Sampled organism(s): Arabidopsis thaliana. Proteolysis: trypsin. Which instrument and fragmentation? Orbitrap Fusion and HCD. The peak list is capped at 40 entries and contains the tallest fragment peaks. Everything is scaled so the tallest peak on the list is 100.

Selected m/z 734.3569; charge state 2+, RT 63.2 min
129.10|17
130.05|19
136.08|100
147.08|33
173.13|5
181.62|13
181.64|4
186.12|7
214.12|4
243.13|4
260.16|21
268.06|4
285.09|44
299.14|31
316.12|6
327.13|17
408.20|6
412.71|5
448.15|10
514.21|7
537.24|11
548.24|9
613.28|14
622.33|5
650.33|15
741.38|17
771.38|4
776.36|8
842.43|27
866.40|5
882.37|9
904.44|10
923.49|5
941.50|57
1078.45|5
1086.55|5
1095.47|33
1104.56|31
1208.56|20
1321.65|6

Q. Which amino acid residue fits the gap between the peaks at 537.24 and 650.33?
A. The two peaks differ by 113.09; this matches leucine or isoleucine (L/I), residue mass 113.08.

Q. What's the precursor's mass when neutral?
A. Computed: 1466.699 Da. Method: (m/z − 1.00728) × 2.

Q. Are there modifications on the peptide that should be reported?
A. Nope.

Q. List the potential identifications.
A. NVGHEISENDLLQ (99%)

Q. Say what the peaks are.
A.
130.05  y1-17
147.08  y1
186.12  a2
214.12  b2
243.13  y2-17
260.16  y2
408.20  b4
537.24  b5
548.24  b10(2+)
622.33  a6
650.33  b6
866.40  b8
1078.45  b10-17
1095.47  b10
1208.56  b11
1321.65  b12

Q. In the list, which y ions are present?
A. y1 and y2.